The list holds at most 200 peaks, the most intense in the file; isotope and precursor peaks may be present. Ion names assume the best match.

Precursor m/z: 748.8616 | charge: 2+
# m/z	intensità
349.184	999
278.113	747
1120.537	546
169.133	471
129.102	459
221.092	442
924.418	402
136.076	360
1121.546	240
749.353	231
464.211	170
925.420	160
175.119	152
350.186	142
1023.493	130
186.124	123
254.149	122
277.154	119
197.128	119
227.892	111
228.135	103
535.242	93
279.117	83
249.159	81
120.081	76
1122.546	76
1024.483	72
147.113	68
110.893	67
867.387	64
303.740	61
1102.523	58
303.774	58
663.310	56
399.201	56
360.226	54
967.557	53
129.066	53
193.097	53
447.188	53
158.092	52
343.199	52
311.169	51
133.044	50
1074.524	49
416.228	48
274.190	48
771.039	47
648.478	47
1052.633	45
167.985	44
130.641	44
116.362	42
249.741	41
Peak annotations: y1+ (175.119), y3+ (349.184), y4+ (464.211), y5+ (535.242), y6+ (663.310), y8+ (867.387), y9+ (924.418), y10+ (1023.493), y11+ (1120.537), b2+ (221.092), b3+ (278.113), y1-NH3+ (158.092), y4-NH3+ (447.188), y11-H2O+ (1102.523), a2+ (193.097), int(VP-CO) (169.133), int(VP) (197.128), int(GVP) (254.149), int(GGVP) (311.169), imm(F) (120.081), imm(Y) (136.076), b3+ isotope (279.117), y3+ isotope (350.186), y9+ isotope (925.420), y11+ isotope (1121.546), y11+ 2nd isotope (1122.546)
Rank 1: YGGVPVGGFQAN[Deamidated]SSR
Confidence in the match: 0.99
Modified residues: deamidation on N12
Calculated monoisotopic mass: 1495.7056 Da
Precursor error: +2.1 ppm
Matched intensity: 72%
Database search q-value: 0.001
Observed mass: 1495.709 Da
Residues whose order the peaks leave open: Y1-G2, G8-F9

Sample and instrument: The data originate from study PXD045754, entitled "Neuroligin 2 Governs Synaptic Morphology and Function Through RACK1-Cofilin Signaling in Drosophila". The sample was taken from Drosophila melanogaster. Sample conditions: extract: affinity pull-down. The digest was prepared with trypsin. The spectra come from Q Exactive, and fragmentation was by HCD.